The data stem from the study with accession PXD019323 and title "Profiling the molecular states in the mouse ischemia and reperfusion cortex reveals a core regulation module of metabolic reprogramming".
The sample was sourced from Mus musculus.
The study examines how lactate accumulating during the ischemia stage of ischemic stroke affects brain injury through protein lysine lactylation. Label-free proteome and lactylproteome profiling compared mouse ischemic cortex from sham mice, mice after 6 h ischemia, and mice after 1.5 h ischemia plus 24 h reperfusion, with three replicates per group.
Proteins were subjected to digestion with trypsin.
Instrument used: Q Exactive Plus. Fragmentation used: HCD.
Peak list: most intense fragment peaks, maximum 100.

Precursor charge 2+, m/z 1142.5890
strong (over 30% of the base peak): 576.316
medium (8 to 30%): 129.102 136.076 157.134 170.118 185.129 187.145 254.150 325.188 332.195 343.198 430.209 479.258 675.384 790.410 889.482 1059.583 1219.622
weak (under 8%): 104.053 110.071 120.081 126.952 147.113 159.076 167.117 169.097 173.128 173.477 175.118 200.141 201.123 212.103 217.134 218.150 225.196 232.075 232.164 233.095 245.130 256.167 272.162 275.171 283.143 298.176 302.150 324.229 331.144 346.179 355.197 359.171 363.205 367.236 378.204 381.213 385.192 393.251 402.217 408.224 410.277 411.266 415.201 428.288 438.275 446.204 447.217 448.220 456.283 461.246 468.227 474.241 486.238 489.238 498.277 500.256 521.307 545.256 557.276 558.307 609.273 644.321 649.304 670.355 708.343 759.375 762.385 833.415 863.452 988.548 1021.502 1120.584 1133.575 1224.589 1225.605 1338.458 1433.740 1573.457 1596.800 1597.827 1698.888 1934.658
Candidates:
#1 ALASLMTYK(+86.04)C(+57.02)AVVDVPFGGAK: 90%
Mods: hydroxyisobutyrylation on K9 and carbamidomethylation on C10; Molecular formula: C103H166N24O30S2; Mass error: -0.4 ppm; Protein: Glutamate dehydrogenase 1, mitochondrial (Glud1, P26443); Observed mass: 2283.163 Da
Marked peaks:
mz,ion
104.053,Imm-M
120.081,Imm-F
129.102,y1-H2O
136.076,Imm-Y
147.113,y1
157.134,a2
159.076,internal AS
167.117,b2-H2O
185.129,b2
200.141,y2-H2O
201.123,y2-NH3
218.150,y2
232.075,internal C(+57.02)A
233.095,internal MT
245.130,internal LM
254.150,internal LAS-H2O
256.167,b3
272.162,internal LAS
275.171,y3
302.150,internal PFG
325.188,b4-H2O
331.144,internal C(+57.02)AV
332.195,y4
343.198,b4
346.179,internal LMT
359.171,internal PFGG
378.204,internal YK(+86.04)
428.288,a5
430.209,internal C(+57.02)AVV
438.275,b5-H2O
446.204,internal K(+86.04)C(+57.02)A
456.283,b5
479.258,y5
576.316,y6
609.273,internal YK(+86.04)C(+57.02)A
670.355,b7-H2O
675.384,y7
790.410,y8
833.415,b8-H2O
889.482,y9
988.548,y10
1059.583,y11
1133.575,parent-H2O(2+)
1219.622,y12
1225.605,b10
1433.740,y13
1596.800,y14